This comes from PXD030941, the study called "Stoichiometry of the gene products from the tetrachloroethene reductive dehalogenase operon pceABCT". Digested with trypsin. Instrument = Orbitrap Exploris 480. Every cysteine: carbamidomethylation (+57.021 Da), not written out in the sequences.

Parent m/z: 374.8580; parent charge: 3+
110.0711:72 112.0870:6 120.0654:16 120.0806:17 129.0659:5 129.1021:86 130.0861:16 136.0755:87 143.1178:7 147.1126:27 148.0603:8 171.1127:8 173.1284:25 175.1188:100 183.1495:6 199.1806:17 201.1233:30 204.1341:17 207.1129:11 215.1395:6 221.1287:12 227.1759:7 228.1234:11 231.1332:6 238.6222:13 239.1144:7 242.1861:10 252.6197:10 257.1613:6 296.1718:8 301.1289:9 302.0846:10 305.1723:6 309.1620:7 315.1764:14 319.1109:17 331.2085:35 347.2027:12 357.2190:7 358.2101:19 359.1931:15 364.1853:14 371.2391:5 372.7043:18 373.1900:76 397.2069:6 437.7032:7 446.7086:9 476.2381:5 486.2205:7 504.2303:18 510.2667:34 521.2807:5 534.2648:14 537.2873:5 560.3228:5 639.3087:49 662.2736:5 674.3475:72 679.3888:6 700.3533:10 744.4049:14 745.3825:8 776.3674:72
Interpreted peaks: y1 +K at 147.11, y3 +YS at 397.21, y4 +H at 534.26, y6 +PI at 744.40, y6^2+ at 372.70, y1-H2O at 129.10, y1-NH3 at 130.09, y5-H2O^2+ at 315.18, a2 at 207.11, immonium H at 110.07, immonium Y at 136.08
Possible identities:
#1 YAGSPIHYSK (confidence 90%)
PTMs: none | Elemental formula: C52H75N13O15 | Precursor error: +1.4 ppm | Bond coverage: 4 of 9 | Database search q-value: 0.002 | Precursor neutral mass: 1121.552 Da